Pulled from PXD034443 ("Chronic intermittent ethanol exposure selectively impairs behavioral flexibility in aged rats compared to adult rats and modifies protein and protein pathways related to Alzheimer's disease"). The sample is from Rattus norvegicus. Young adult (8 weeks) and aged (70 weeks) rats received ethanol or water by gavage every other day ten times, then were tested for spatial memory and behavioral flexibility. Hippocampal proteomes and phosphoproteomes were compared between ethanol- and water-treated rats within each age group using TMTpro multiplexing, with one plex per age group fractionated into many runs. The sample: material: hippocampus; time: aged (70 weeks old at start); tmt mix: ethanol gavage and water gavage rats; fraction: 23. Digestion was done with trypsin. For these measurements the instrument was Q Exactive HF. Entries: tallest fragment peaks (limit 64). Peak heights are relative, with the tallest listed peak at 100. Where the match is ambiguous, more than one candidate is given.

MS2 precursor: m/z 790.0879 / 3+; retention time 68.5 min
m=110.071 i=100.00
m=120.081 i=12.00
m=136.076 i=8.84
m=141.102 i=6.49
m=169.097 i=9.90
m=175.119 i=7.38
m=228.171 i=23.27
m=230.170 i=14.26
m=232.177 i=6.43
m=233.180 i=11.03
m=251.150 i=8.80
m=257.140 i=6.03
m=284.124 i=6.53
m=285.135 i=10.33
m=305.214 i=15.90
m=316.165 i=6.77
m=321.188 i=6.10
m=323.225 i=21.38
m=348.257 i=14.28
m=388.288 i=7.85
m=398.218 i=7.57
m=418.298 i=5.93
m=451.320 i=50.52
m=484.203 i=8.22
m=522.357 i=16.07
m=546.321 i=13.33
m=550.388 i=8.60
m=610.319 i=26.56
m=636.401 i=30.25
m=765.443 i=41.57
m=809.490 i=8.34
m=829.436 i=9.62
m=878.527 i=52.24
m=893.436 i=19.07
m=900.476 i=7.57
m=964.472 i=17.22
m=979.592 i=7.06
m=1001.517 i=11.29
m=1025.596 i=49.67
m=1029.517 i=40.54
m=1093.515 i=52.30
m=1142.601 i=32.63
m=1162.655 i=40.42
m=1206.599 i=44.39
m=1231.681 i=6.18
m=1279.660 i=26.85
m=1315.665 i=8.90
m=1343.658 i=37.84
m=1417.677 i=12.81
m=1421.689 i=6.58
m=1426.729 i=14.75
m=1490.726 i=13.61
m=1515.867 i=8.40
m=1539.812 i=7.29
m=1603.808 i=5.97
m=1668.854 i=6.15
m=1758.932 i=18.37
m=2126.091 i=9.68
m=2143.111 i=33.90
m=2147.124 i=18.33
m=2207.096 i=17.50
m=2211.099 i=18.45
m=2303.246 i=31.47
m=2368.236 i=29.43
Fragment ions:
imm H: 110.07
imm F: 120.08
IH internal: 251.15
HF-CO internal: 257.14
PGE internal: 284.12
HF internal: 285.14
intact tag: 305.21
IHF internal: 398.22
y1: 451.32
PGEAE internal: 484.20
y2: 522.36
b3-CH4SO: 546.32
b3: 610.32
y3: 636.40
y4: 765.44
b6-CH4SO: 829.44
y5: 878.53
b6: 893.44
b7-CH4SO: 900.48
b7: 964.47
y6: 1025.60
b8-CH4SO: 1029.52
b8: 1093.52
b9-CH4SO: 1142.60
y7: 1162.66
b9: 1206.60
b10-CH4SO: 1279.66
a10: 1315.67
b10: 1343.66
b11-CH4SO: 1426.73
b11: 1490.73
b12-CH4SO: 1539.81
b12: 1603.81
b13-CH4SO: 1668.85
y13: 1758.93
precursor: 2368.24
Putative peptide: (tmtpro)-GM(ox)TPGEAEIHFLENAK(tmtpro) (99%)
Modified residues: a TMTpro tag on the N-terminus, oxidation on M2 and a TMTpro tag on K16
Molecular formula: C92[13C]14H168N22[15N]4O32S
Intensity explained: 72%
Bonds covered: 11 of 15
Organism: Rattus norvegicus
Measured neutral mass: 2367.242 Da
Order taken from the database: G1-T3, P4-E6